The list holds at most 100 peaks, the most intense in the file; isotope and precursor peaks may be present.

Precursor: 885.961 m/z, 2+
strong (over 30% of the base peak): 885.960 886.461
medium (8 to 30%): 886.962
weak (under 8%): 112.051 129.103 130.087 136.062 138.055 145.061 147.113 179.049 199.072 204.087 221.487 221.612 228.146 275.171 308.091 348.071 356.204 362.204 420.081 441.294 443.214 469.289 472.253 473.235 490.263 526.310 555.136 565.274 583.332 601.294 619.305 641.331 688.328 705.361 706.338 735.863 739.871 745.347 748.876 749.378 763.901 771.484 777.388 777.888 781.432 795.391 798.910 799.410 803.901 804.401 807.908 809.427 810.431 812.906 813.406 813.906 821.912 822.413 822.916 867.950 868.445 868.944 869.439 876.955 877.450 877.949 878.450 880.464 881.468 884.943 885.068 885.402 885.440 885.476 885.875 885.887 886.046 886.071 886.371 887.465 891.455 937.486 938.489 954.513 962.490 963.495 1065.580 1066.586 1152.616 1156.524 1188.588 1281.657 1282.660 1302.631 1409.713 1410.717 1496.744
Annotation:
* 129.103 = y1-H2O
* 130.087 = y1-NH3
* 145.061 = internal-SG
* 147.113 = y1
* 228.146 = b2
* 275.171 = y3
* 356.204 = b3
* 362.204 = y4
* 441.294 = a4
* 469.289 = b4
* 472.253 = y5-H2O
* 473.235 = y5-NH3
* 490.263 = y5
* 526.310 = b5
* 583.332 = b6
* 601.294 = y6-H2O
* 619.305 = y6
* 641.331 = b13 2+
* 688.328 = y7-H2O
* 705.361 = b14 2+
* 706.338 = y7
* 739.871 = b15-H2O 2+
* 748.876 = b15 2+
* 749.378 = b15 2+ isotope
* 777.388 = b16 2+
* 777.888 = b16 2+ isotope
* 781.432 = a8
* 798.910 = y17-H2O 2+
* 799.410 = y17-H2O 2+ isotope
* 803.901 = b17-H2O 2+
* 804.401 = b17-H2O 2+ isotope
* 807.908 = y17 2+
* 809.427 = b8
* 810.431 = b8 isotope
* 812.906 = b17 2+
* 813.406 = b17 2+ isotope
* 813.906 = b17 2+ 2nd isotope
* 876.955 = precursor-H2O 2+
* 877.450 = precursor-H2O 2+ isotope
* 877.949 = precursor-H2O 2+ 2nd isotope
* 878.450 = precursor-H2O 2+ 3rd isotope
* 880.464 = b9
* 881.468 = b9 isotope
* 885.960 = precursor 2+
* 891.455 = y9
* 937.486 = b10
* 938.489 = b10 isotope
* 962.490 = y10
* 963.495 = y10 isotope
* 1065.580 = b11
* 1066.586 = b11 isotope
* 1152.616 = b12
* 1188.588 = y12
* 1281.657 = b13
* 1282.660 = b13 isotope
* 1302.631 = y14
* 1409.713 = b14
* 1410.717 = b14 isotope
* 1496.744 = b15
Top candidate: RAQIGGPEAGKSEQSGAK
Estimated confidence: 99%
Modifications: none | Chemical formula: C72H123N25O27 | Matched intensity: 59% | Bond coverage: 16 of 17 | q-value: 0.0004 | Source protein: Heat shock protein beta-1 (Hspb1, P14602) | Residues: 192-209 | Species: Mus musculus | Neutral mass: 1769.907 Da

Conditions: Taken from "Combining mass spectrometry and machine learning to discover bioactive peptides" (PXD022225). The analysed material came from Mus musculus. The peptides were analyzed without enzymatic digestion. Tandem mass spectra were obtained by HCD.